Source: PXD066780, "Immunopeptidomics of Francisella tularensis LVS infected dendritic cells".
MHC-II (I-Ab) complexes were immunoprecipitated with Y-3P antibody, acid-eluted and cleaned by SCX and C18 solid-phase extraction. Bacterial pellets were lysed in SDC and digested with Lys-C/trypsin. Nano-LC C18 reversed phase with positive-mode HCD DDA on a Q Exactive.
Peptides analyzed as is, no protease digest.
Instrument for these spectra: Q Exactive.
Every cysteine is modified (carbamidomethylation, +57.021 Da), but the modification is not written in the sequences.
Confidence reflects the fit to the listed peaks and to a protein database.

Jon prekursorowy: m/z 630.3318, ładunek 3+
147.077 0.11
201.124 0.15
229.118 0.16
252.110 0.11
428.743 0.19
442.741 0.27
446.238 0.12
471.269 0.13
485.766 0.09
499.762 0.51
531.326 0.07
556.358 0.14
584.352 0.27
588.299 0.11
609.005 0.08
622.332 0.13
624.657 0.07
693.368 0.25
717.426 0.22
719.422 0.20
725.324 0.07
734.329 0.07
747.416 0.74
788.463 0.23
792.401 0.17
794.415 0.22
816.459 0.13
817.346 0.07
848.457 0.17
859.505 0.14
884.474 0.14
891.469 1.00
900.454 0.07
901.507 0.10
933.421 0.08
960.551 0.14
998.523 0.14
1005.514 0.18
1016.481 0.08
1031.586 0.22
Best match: SRVQIYHNPTANSFRV
Estimated confidence: confident
Alternatives: -
Modified residues: none
Chemical formula: C83H129N27O24
Explained intensity: 61%
Protein's organism: Mus musculus
Observed mass: 1887.974 Da
Peak identities:
internal HN	252.110
b7(2+)	442.741
y8(2+)	446.238
b4	471.269
b8(2+)	499.762
a5	556.358
b5	584.352
y5	622.332
p-NH3(3+)	624.657
y6	693.368
a6	719.422
b6	747.416
y7	794.415
b7	884.474
y8	891.469
b8	998.523
y9	1005.514